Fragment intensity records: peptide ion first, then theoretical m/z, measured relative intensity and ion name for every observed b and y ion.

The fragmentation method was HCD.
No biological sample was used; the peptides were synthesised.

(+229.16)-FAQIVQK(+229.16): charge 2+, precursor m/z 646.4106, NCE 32
376.276 (rel. 659) y(1)+
377.239 (rel. 669) b(1)+
448.276 (rel. 579) b(2)+
504.334 (rel. 739) y(2)+
576.334 (rel. 999) b(3)+
603.403 (rel. 919) y(3)+
689.418 (rel. 759) b(4)+
716.487 (rel. 460) y(4)+
788.487 (rel. 559) b(5)+
844.545 (rel. 380) y(5)+
915.582 (rel. 669) y(6)+
916.545 (rel. 450) b(6)+

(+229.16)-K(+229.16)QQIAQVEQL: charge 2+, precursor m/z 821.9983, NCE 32
132.102 (rel. 20) y(1)+
260.160 (rel. 60) y(2)+
389.203 (rel. 20) y(3)+
514.337 (rel. 330) b(5)++
578.366 (rel. 999) b(6)++
587.428 (rel. 70) b(1)+
627.900 (rel. 380) b(7)++
692.422 (rel. 490) b(8)++
715.487 (rel. 40) b(2)+
756.451 (rel. 160) b(9)++
843.545 (rel. 100) b(3)+
956.629 (rel. 90) b(4)+
1027.666 (rel. 110) b(5)+
1155.725 (rel. 110) b(6)+
1254.793 (rel. 40) b(7)+
1383.836 (rel. 30) b(8)+

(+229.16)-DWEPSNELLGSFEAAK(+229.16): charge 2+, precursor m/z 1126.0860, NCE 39
345.197 (rel. 859) b(1)+
376.276 (rel. 450) y(1)+
447.313 (rel. 260) y(2)+
518.350 (rel. 380) y(3)+
531.276 (rel. 420) b(2)+
647.393 (rel. 200) y(4)+
660.319 (rel. 999) b(3)+
794.461 (rel. 190) y(5)+
881.493 (rel. 170) y(6)+
938.514 (rel. 430) y(7)+
958.447 (rel. 130) b(6)+
1051.599 (rel. 170) y(8)+
1087.489 (rel. 330) b(7)+
1200.573 (rel. 250) b(8)+
1494.800 (rel. 130) y(12)+
1591.853 (rel. 190) y(13)+

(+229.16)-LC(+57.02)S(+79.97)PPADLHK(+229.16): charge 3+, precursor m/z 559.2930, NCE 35
257.171 (rel. 739) y(2)++
313.713 (rel. 320) y(3)++
343.254 (rel. 140) b(1)+
371.226 (rel. 100) y(4)++
376.276 (rel. 999) y(1)+
406.745 (rel. 30) y(5)++
455.271 (rel. 200) y(6)++
503.285 (rel. 130) b(2)+
503.798 (rel. 609) y(7)++
513.335 (rel. 549) y(2)+
626.419 (rel. 130) y(3)+
741.446 (rel. 110) y(4)+
812.483 (rel. 70) y(5)+
909.536 (rel. 50) y(6)+
1050.453 (rel. 70) b(7)+
1163.537 (rel. 20) b(8)+

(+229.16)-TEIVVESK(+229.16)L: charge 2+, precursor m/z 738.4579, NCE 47
331.218 (rel. 320) b(1)+
460.260 (rel. 999) b(2)+
489.360 (rel. 70) y(2)+
573.345 (rel. 490) b(3)+
576.392 (rel. 120) y(3)+
672.413 (rel. 290) b(4)+
705.434 (rel. 70) y(4)+
771.481 (rel. 80) b(5)+
804.503 (rel. 50) y(5)+
900.524 (rel. 40) b(6)+
903.571 (rel. 30) y(6)+
987.556 (rel. 10) b(7)+

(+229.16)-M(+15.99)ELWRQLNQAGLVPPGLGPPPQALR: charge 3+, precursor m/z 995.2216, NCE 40
175.119 (rel. 190) y(1)+
288.203 (rel. 30) y(2)+
292.679 (rel. 10) y(5)++
341.206 (rel. 60) y(6)++
359.240 (rel. 40) y(3)+
377.206 (rel. 30) b(1)+
389.732 (rel. 100) y(7)++
418.243 (rel. 20) y(8)++
481.260 (rel. 10) b(5)++
487.299 (rel. 10) y(4)+
506.248 (rel. 20) b(2)+
551.822 (rel. 120) y(11)++
584.352 (rel. 110) y(5)+
600.348 (rel. 380) y(12)++
619.332 (rel. 50) b(3)+
658.853 (rel. 10) b(8)++
681.404 (rel. 220) y(6)+
722.882 (rel. 40) b(9)++
758.401 (rel. 70) b(10)++
778.457 (rel. 410) y(7)+
786.911 (rel. 240) b(11)++
805.412 (rel. 30) b(4)+
835.478 (rel. 490) y(8)+
843.453 (rel. 110) b(12)++
892.988 (rel. 30) b(13)++
948.562 (rel. 100) y(9)+
1005.584 (rel. 300) y(10)+
1102.637 (rel. 539) y(11)+
1183.166 (rel. 10) y(22)++
1199.690 (rel. 999) y(12)+
1239.708 (rel. 10) y(23)++
1298.758 (rel. 60) y(13)+
1304.229 (rel. 20) y(24)++
1411.842 (rel. 10) y(14)+
1468.863 (rel. 40) y(15)+
1539.901 (rel. 30) y(16)+